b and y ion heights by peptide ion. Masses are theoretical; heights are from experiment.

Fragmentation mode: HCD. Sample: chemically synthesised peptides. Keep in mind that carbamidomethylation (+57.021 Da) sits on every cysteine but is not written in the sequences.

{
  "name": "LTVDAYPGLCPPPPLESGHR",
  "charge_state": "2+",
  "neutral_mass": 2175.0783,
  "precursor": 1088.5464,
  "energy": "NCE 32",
  "ions": [[175.119, 2, "y_1"], [215.139, 2, "b_2"], [429.234, 2, "b_4"], [456.231, 7, "y_4"], [500.271, 7, "b_5"], [543.788, 18, "y_10++"], [623.803, 3, "y_11++"], [663.335, 3, "b_6"], [757.383, 46, "y_14++"], [795.411, 6, "y_7"], [838.914, 12, "y_15++"], [892.464, 11, "y_8"], [930.493, 2, "b_9"], [989.516, 20, "y_9"], [1086.569, 100, "y_10"], [1246.600, 27, "y_11"], [1416.705, 6, "y_13"], [1513.758, 52, "y_14"]]
}

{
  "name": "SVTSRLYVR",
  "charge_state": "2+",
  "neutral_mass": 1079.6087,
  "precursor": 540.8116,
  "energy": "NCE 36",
  "ions": [[175.119, 100, "y_1"], [187.108, 39, "b_2"], [288.155, 4, "b_3"], [397.238, 11, "y_6++"], [437.251, 16, "y_3"], [447.761, 8, "y_7++"], [531.289, 11, "b_5"], [550.335, 27, "y_4"], [644.373, 12, "b_6"], [807.436, 28, "b_7"], [894.516, 3, "y_7"], [906.504, 27, "b_8"]]
}

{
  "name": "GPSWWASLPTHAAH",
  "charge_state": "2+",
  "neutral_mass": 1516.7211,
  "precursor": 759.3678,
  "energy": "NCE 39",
  "ions": [[155.081, 60, "b_2"], [156.077, 100, "y_1"], [227.114, 37, "y_2"], [242.114, 52, "b_3"], [298.151, 26, "y_3"], [428.193, 5, "b_4"], [435.210, 32, "y_4"], [536.258, 11, "y_5"], [633.310, 64, "y_6"], [746.394, 7, "y_7"], [833.426, 13, "y_8"], [904.464, 21, "y_9"], [1090.543, 9, "y_10"], [1363.654, 2, "y_12"]]
}

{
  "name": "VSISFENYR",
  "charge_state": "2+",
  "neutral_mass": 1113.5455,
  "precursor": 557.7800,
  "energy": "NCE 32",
  "ions": [[175.119, 5, "y_1"], [187.108, 22, "b_2"], [338.182, 3, "y_2"], [364.672, 2, "y_5++"], [387.224, 2, "b_4"], [452.225, 10, "y_3"], [464.730, 2, "y_7++"], [581.268, 18, "y_4"], [728.336, 33, "y_5"], [815.368, 100, "y_6"], [928.452, 27, "y_7"], [1015.484, 26, "y_8"]]
}

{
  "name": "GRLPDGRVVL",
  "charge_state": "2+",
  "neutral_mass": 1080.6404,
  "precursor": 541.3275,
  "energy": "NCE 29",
  "ions": [[132.102, 6, "y_1"], [214.130, 17, "b_2"], [231.170, 5, "y_2"], [327.214, 9, "b_3"], [376.712, 16, "b_7++"], [378.224, 8, "y_7++"], [426.246, 10, "b_8++"], [434.766, 4, "y_8++"], [475.780, 25, "b_9++"], [539.294, 100, "b_5"], [543.361, 96, "y_5"], [658.388, 4, "y_6"], [755.441, 33, "y_7"], [868.525, 22, "y_8"]]
}